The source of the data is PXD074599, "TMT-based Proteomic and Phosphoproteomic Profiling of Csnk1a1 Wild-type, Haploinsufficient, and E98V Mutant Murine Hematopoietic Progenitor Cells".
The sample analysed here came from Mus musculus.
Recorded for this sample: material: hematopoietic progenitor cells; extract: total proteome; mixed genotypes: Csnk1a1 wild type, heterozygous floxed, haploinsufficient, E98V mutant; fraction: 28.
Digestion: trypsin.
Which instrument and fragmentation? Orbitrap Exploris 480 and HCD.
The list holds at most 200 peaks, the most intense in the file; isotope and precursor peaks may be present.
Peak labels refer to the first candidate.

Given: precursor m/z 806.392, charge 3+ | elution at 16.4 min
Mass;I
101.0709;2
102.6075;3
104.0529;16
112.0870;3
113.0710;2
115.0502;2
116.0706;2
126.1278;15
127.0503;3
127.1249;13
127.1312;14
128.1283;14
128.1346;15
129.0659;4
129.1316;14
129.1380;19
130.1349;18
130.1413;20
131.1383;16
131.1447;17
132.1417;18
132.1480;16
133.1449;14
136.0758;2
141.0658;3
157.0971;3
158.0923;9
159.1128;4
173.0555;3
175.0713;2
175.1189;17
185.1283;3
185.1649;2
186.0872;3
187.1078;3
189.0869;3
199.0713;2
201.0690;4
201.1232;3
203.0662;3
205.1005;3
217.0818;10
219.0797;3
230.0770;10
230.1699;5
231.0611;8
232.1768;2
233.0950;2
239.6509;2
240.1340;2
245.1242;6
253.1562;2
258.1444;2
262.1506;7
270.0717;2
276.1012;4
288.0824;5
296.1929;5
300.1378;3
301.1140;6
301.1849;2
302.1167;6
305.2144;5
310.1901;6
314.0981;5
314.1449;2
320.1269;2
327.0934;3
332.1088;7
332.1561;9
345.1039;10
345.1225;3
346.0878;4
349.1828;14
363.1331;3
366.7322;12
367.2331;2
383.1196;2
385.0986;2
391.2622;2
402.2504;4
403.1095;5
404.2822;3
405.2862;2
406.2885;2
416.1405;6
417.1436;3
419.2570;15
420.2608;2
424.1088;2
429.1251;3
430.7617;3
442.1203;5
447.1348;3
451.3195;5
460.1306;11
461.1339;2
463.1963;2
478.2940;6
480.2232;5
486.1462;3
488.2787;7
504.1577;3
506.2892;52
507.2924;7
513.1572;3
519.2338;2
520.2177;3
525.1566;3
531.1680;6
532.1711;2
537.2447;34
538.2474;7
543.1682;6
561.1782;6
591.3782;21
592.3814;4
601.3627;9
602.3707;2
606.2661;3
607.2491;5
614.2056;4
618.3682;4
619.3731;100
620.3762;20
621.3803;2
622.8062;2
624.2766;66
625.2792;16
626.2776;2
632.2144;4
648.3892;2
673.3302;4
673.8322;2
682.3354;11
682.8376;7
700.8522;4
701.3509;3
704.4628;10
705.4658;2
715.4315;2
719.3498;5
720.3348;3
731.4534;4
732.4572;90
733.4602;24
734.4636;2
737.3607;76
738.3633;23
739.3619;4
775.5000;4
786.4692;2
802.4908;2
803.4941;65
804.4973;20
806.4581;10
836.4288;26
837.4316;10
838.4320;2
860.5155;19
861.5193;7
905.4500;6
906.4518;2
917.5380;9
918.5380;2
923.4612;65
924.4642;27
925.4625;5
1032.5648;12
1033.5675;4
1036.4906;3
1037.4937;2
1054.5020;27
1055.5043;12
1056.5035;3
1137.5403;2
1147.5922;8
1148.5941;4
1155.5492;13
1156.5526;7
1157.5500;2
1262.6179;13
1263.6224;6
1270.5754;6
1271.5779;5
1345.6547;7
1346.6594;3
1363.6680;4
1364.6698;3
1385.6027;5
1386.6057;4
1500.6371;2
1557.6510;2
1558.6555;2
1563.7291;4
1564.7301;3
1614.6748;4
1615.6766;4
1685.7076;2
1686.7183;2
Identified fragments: int. AG-CO (101.0709); imm M (104.0529); imm R-NH3 (112.0870); int. GG (115.0502); reporter ion (126.1278); reporter ion (127.1249); reporter ion (127.1312); reporter ion (128.1283); reporter ion (128.1346); int. AG (129.0659); reporter ion (129.1316); reporter ion (129.1380); reporter ion (130.1349); reporter ion (130.1413); reporter ion (131.1383); reporter ion (131.1447); reporter ion (132.1417); reporter ion (132.1480); reporter ion (133.1449); y1-NH3 (158.0923); int. SV-CO (159.1128); int. GD (173.0555); int. SS (175.0713); y1 (175.1189); int. LA (185.1283); int. AGG (186.0872); int. SV (187.1078); int. DT-CO (189.0869); int. DT-H2O (199.0713); int. MS-H2O (201.0690); int. SL (201.1232); int. DD-CO (203.0662); int. TM-CO (205.1005); int. DT (217.0818); int. MS (219.0797); int. GGD (230.0770); int. DD (231.0611); int. TM (233.0950); int. ISG-H2O (240.1340); y2-NH3 (245.1242); int. ISG (258.1444); y2 (262.1506); int. SGM (276.1012); int. GDD (288.0824); int. AGGD (301.1140); int. TMS-H2O (302.1167); cleaved tag (305.2144); int. DDT-H2O (314.0981); int. TMS (320.1269); int. DDT (332.1088); y3-NH3 (332.1561); int. GGDD (345.1039); int. DDD (346.0878); y3 (349.1828); int. SGMS (363.1331); a1 (391.2622); int. GDDD (403.1095); b1 (419.2570); b1 isotope (420.2608); int. DDDT (447.1348); y4-NH3 (463.1963); a2 (478.2940); y4 (480.2232); b2-H2O (488.2787); b2 (506.2892); b2 isotope (507.2924); y5-H2O (519.2338); y5-NH3 (520.2177); y5 (537.2447); y5 isotope (538.2474); a3 (591.3782); a3 isotope (592.3814); b3-H2O (601.3627); b3-H2O isotope (602.3707); y6-H2O (606.2661); y6-NH3 (607.2491); b3 (619.3731); b3 isotope (620.3762); b3 2nd isotope (621.3803); y6 (624.2766); y6 isotope (625.2792); y6 2nd isotope (626.2776); a4 (704.4628); a4 isotope (705.4658); b4-NH3 (715.4315); y7-H2O (719.3498); y7-NH3 (720.3348); b4 (732.4572); b4 isotope (733.4602); b4 2nd isotope (734.4636); y7 (737.3607); y7 isotope (738.3633); y7 2nd isotope (739.3619); a5 (775.5000); b5-NH3 (786.4692); b5 (803.4941); b5 isotope (804.4973); y8 (836.4288); y8 isotope (837.4316); y8 2nd isotope (838.4320); b6 (860.5155); b6 isotope (861.5193); y9-H2O (905.4500); y9-H2O isotope (906.4518); b7 (917.5380); b7 isotope (918.5380); y9 (923.4612); y9 isotope (924.4642); y9 2nd isotope (925.4625); b8 (1032.5648); b8 isotope (1033.5675); y10-H2O (1036.4906); y10-H2O isotope (1037.4937); y10 (1054.5020); y10 isotope (1055.5043); y10 2nd isotope (1056.5035); y11-H2O (1137.5403); b9 (1147.5922); b9 isotope (1148.5941); y11 (1155.5492); y11 isotope (1156.5526); y11 2nd isotope (1157.5500); b10 (1262.6179); b10 isotope (1263.6224); y12 (1270.5754); y12 isotope (1271.5779); b11-H2O (1345.6547); b11-H2O isotope (1346.6594); b11 (1363.6680); b11 isotope (1364.6698); y13 (1385.6027); y13 isotope (1386.6057); y14 (1500.6371); y15 (1557.6510); y15 isotope (1558.6555); b13-H2O (1563.7291); b13-H2O isotope (1564.7301); y16 (1614.6748); y16 isotope (1615.6766); y17 (1685.7076); y17 isotope (1686.7183)
Top candidate: [+304.2071]-NSLLAGGDDDTMSVISGMSSR (almost certain, 99%)
Modifications: a TMTpro tag on the N-terminus | Chemical formula: C91[13C]7H166N26[15N]2O38S2 | From protein: Cohesin subunit SA-2 (Stag2, O35638) | Precursor neutral mass: 2416.154 Da | Order taken from the database: none